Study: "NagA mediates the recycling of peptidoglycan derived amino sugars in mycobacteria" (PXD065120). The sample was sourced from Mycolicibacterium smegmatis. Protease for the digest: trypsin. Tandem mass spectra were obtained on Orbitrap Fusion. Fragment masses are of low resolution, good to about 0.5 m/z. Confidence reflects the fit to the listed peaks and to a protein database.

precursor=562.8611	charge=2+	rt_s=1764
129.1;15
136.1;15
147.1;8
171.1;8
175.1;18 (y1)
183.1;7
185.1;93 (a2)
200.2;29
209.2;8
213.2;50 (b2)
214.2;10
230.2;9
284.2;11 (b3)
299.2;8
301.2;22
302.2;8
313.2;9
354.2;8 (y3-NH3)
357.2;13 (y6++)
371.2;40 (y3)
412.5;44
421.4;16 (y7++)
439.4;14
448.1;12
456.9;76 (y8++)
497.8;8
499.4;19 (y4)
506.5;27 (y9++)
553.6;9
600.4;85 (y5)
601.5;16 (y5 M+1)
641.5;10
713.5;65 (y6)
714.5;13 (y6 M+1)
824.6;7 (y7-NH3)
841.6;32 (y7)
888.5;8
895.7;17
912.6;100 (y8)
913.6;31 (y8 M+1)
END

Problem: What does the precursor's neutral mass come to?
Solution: 1123.708 Da [(m/z − 1.00728) × 2].

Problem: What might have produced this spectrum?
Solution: LVAQLTKPVR
Probability correct: 99%

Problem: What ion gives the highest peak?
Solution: The signal at m/z 912.6 corresponds to y8, namely the last 8 residues (AQLTKPVR), charge 1+.